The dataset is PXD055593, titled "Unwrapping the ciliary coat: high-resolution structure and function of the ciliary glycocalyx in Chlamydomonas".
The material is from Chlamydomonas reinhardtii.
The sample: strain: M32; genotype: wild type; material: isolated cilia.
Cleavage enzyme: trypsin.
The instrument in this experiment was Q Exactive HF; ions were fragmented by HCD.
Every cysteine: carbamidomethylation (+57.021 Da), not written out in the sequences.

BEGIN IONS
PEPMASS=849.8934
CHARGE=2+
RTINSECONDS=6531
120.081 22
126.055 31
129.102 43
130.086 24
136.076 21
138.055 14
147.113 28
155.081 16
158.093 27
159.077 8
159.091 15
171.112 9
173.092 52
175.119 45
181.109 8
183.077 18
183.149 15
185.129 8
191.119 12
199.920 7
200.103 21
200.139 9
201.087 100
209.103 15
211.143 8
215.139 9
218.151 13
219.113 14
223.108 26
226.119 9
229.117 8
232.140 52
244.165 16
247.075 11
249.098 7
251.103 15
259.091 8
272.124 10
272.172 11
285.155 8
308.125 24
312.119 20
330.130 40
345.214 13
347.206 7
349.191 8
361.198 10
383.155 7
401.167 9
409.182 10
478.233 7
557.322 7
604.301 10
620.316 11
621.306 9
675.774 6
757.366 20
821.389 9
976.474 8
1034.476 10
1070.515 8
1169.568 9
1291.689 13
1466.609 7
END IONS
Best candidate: AEEAEVNAQHAAEMAK
ID confidence: 99%
Precursor mass error: +2.6 ppm | Cleavages seen: 10 of 15 | Protein: Uncharacterized protein (CHLRE_09g387912v5, A0A2K3DDV8) | Protein positions: 1471-1486 | Specificity: one end was not made by the enzyme | Residues whose order the peaks leave open: A1-E2, N7-Q9, H10-A12
Explained peaks: b2+ 201.09; a2+ 173.09; y1-H2O+ 129.10; b3+ 330.13; y1+ 147.11; y1-NH3+ 130.09; b3-H2O+ 312.12; y7+ 757.37; b2-H2O+ 183.08; y2+ 218.15; int(HAAE) 409.18; int(AAE) 272.12; y11+ 1169.57; b4+ 401.17; y2-H2O+ 200.14; y10+ 1070.52; int(VNA) 285.16; y3+ 349.19; b4-H2O+ 383.16; y4+ 478.23